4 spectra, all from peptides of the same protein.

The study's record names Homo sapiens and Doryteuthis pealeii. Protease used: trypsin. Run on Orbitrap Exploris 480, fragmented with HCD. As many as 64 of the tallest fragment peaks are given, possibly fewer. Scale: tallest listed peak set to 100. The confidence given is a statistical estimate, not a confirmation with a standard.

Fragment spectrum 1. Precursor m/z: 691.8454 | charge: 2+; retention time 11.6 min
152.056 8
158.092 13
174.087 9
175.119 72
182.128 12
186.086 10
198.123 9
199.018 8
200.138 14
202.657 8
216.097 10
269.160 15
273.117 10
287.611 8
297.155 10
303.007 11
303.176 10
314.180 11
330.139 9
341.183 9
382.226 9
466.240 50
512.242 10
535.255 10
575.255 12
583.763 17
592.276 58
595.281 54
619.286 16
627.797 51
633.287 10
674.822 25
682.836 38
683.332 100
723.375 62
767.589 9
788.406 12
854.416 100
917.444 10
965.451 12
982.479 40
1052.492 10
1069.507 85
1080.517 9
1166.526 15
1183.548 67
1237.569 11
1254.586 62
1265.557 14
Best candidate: KANSQMKEYQR - 0.99
Matched peaks:
| m/z | ion |
|---|---|
| 175.119 | y1+ |
| 303.176 | y2+ |
| 466.240 | y3+ |
| 595.281 | y4+ |
| 723.375 | y5+ |
| 854.416 | y6+ |
| 982.479 | y7+ |
| 1069.507 | y8+ |
| 535.255 | y8++ |
| 1183.548 | y9+ |
| 592.276 | y9++ |
| 1254.586 | y10+ |
| 627.797 | y10++ |
| 200.138 | b2+ |
| 314.180 | b3+ |
| 788.406 | b7+ |
| 917.444 | b8+ |
| 1080.517 | b9+ |
| 158.092 | y1-NH3+ |
| 965.451 | y7-NH3+ |
| 1166.526 | y9-NH3+ |
| 583.763 | y9-NH3++ |
| 1237.569 | y10-NH3+ |
| 619.286 | y10-NH3++ |
| 182.128 | b2-H2O+ |
| 297.155 | b3-NH3+ |
| 512.242 | b5-NH3+ |
| 682.836 | prec-H2O++ |
| 683.332 | prec-NH3++ |
| 186.086 | internal-AN |
| 216.097 | internal-SQ |
| 273.117 | internal-ANS |
| 330.139 | internal-NSQ |

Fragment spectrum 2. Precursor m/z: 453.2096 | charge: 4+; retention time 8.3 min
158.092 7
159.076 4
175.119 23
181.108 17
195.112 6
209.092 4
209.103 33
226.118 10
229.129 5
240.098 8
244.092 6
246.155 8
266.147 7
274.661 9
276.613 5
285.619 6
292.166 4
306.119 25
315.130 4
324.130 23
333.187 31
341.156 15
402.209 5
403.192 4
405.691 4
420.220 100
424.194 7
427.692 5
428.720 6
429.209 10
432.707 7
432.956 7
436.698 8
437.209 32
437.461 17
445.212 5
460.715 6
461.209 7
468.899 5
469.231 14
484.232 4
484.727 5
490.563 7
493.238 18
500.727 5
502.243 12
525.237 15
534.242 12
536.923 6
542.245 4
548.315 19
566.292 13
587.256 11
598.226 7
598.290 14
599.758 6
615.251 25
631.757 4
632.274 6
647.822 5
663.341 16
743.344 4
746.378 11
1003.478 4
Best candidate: HADQYKEQM[Oxidation]DKSSAR - 0.99
Matched peaks:
| m/z | ion |
|---|---|
| 175.119 | y1+ |
| 246.155 | y2+ |
| 333.187 | y3+ |
| 420.220 | y4+ |
| 548.315 | y5+ |
| 274.661 | y5++ |
| 663.341 | y6+ |
| 405.691 | y7++ |
| 534.242 | y9++ |
| 598.290 | y10++ |
| 209.103 | b2+ |
| 324.130 | b3+ |
| 615.251 | b5+ |
| 743.344 | b6+ |
| 436.698 | b7++ |
| 500.727 | b8++ |
| 631.757 | b10++ |
| 158.092 | y1-NH3+ |
| 229.129 | y2-NH3+ |
| 402.209 | y4-H2O+ |
| 403.192 | y4-NH3+ |
| 266.147 | y5-NH3++ |
| 746.378 | y7-CH4SO+ |
| 460.715 | y8-H2O++ |
| 461.209 | y8-NH3++ |
| 1003.478 | y9-CH4SO+ |
| 502.243 | y9-CH4SO++ |
| 525.237 | y9-H2O++ |
| 566.292 | y10-CH4SO++ |
| 306.119 | b3-H2O+ |
| 598.226 | b5-NH3+ |
| 427.692 | b7-H2O++ |
| 181.108 | a2+ |
| 587.256 | a5+ |
| 437.209 | prec-CH4SO++++ |
| 159.076 | internal-SA |
| 244.092 | internal-DQ |
| 292.166 | internal-YK |
| 315.130 | internal-ADQ |
| 437.461 | prec-CH4SO++++ iso1 |

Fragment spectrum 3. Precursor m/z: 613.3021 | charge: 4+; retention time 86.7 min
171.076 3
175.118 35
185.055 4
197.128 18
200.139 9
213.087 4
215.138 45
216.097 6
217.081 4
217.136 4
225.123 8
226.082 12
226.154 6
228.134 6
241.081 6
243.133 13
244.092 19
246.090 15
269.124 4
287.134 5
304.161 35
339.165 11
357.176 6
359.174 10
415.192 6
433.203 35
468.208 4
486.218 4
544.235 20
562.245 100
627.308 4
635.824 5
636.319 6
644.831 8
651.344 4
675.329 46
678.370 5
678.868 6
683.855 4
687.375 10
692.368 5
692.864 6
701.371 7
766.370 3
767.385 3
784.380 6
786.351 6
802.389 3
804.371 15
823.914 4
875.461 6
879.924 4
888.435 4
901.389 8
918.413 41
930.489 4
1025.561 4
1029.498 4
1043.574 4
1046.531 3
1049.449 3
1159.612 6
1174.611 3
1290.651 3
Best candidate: EINEKSTKIMNIMNELEEER - 0.99
Matched peaks:
| m/z | ion |
|---|---|
| 175.118 | y1+ |
| 304.161 | y2+ |
| 433.203 | y3+ |
| 562.245 | y4+ |
| 675.329 | y5+ |
| 804.371 | y6+ |
| 918.413 | y7+ |
| 1049.449 | y8+ |
| 243.133 | b2+ |
| 357.176 | b3+ |
| 486.218 | b4+ |
| 802.389 | b7+ |
| 930.489 | b8+ |
| 1043.574 | b9+ |
| 1174.611 | b10+ |
| 644.831 | b11++ |
| 701.371 | b12++ |
| 823.914 | b14++ |
| 888.435 | b15++ |
| 287.134 | y2-NH3+ |
| 415.192 | y3-H2O+ |
| 544.235 | y4-H2O+ |
| 901.389 | y7-NH3+ |
| 225.123 | b2-H2O+ |
| 339.165 | b3-H2O+ |
| 468.208 | b4-H2O+ |
| 784.380 | b7-H2O+ |
| 1025.561 | b9-H2O+ |
| 635.824 | b11-H2O++ |
| 636.319 | b11-NH3++ |
| 692.368 | b12-H2O++ |
| 692.864 | b12-NH3++ |
| 879.924 | b15-NH3++ |
| 215.138 | a2+ |
| 200.139 | internal-IN-CO |
| 216.097 | internal-NE-CO |
| 226.082 | internal-NE-H2O |
| 228.134 | internal-IN |
| 244.092 | internal-NE |
| 246.090 | internal-MN |
| 359.174 | internal-IMN |

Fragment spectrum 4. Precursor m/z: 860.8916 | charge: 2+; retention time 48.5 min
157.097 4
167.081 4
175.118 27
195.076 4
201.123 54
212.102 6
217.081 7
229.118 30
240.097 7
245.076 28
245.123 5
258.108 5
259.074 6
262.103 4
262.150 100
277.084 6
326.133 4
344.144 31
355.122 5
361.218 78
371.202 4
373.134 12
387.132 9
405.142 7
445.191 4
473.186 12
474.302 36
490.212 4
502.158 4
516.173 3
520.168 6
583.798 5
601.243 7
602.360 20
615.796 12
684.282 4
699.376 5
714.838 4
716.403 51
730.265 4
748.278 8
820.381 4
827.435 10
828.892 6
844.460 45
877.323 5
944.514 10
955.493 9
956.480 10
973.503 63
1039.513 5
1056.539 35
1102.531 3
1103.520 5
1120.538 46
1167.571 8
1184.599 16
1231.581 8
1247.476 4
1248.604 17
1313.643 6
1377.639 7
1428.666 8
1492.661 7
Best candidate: DLDEQM[Oxidation]EQNQIVSR - 0.99
Matched peaks:
| m/z | ion |
|---|---|
| 175.118 | y1+ |
| 262.150 | y2+ |
| 361.218 | y3+ |
| 474.302 | y4+ |
| 602.360 | y5+ |
| 716.403 | y6+ |
| 844.460 | y7+ |
| 973.503 | y8+ |
| 1120.538 | y9+ |
| 1248.604 | y10+ |
| 1377.639 | y11+ |
| 1492.661 | y12+ |
| 229.118 | b2+ |
| 344.144 | b3+ |
| 473.186 | b4+ |
| 601.243 | b5+ |
| 748.278 | b6+ |
| 877.323 | b7+ |
| 1247.476 | b10+ |
| 245.123 | y2-NH3+ |
| 699.376 | y6-NH3+ |
| 827.435 | y7-NH3+ |
| 955.493 | y8-H2O+ |
| 956.480 | y8-NH3+ |
| 1056.539 | y9-CH4SO+ |
| 1102.531 | y9-H2O+ |
| 1103.520 | y9-NH3+ |
| 1184.599 | y10-CH4SO+ |
| 615.796 | y10-H2O++ |
| 1313.643 | y11-CH4SO+ |
| 1428.666 | y12-CH4SO+ |
| 326.133 | b3-H2O+ |
| 684.282 | b6-CH4SO+ |
| 730.265 | b6-H2O+ |
| 201.123 | a2+ |
| 445.191 | a4+ |
| 828.892 | prec-CH4SO++ |
| 217.081 | internal-DE-CO |
| 240.097 | internal-EQ-H2O |
| 245.076 | internal-DE |
| 258.108 | internal-EQ |
| 259.074 | internal-M[Oxidation]E-H2O |
| 277.084 | internal-M[Oxidation]E |
| 355.122 | internal-DEQ-H2O |
| 373.134 | internal-DEQ |
| 387.132 | internal-EQM[Oxidation]-H2O |
| 405.142 | internal-EQM[Oxidation] |
| 520.168 | internal-DEQM[Oxidation] |

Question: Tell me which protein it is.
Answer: Non-muscle myosin II heavy chain (Q8SWQ7, Doryteuthis pealeii).